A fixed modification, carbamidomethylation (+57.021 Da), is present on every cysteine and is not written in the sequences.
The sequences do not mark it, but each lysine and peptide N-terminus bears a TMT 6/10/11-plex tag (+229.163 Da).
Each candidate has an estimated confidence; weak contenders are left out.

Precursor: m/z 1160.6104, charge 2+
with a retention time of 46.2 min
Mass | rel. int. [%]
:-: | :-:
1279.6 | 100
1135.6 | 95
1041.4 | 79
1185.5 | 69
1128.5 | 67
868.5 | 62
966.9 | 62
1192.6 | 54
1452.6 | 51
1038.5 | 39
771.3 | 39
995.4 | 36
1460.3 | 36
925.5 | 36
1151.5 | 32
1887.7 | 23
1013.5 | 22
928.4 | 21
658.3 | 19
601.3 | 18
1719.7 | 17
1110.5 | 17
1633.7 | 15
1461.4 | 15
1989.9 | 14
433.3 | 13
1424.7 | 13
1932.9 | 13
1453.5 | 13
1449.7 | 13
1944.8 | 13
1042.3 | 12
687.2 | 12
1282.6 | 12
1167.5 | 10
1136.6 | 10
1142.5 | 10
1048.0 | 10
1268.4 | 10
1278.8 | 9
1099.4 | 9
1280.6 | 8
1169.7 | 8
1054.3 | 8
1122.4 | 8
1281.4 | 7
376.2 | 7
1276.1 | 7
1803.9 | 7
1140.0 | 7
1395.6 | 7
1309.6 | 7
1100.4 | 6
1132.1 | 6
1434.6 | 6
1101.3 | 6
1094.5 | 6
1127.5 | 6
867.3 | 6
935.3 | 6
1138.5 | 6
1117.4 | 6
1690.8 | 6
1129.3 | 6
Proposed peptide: TGP(ox)P(ox)GP(ox)SGISGPP(ox)GPP(ox)GPAGK
Match confidence: favoured, 70%
Other candidates: none in contention
Measured neutral mass: 2319.206 Da
Fragment ions: y1 376.2 | y2 433.3 | y4 601.3 | y5 658.3 | y6 771.3 | y7 868.5 | y8 925.5 | b8 928.4 | y19++ 966.9 | y20++ 995.4 | a9 1013.5 | y9 1038.5 | b9 1041.4 | b9 iso1 1042.3 | b10-H2O 1110.5 | b10 1128.5 | b10 iso1 1129.3 | y10 1135.6 | y10 iso1 1136.6 | parent-H2O++ 1151.5 | b11-H2O 1167.5 | b11 1185.5 | y11 1192.6 | y12 1279.6 | y12 iso1 1280.6 | b12 1282.6 | b13 1395.6 | a14 1424.7 | b14-H2O 1434.6 | y14 1449.7 | b14 1452.6 | b14 iso1 1453.5 | b17 1719.7 | b19 1887.7 | y19 1932.9 | b20 1944.8 | y20 1989.9

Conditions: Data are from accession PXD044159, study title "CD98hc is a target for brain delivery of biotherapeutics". Species sampled: Homo sapiens. Proteins were proteolysed with trypsin. Precursors were fragmented using CID; instrument: Orbitrap Fusion. MS2 resolution: low (0.5 m/z tolerance).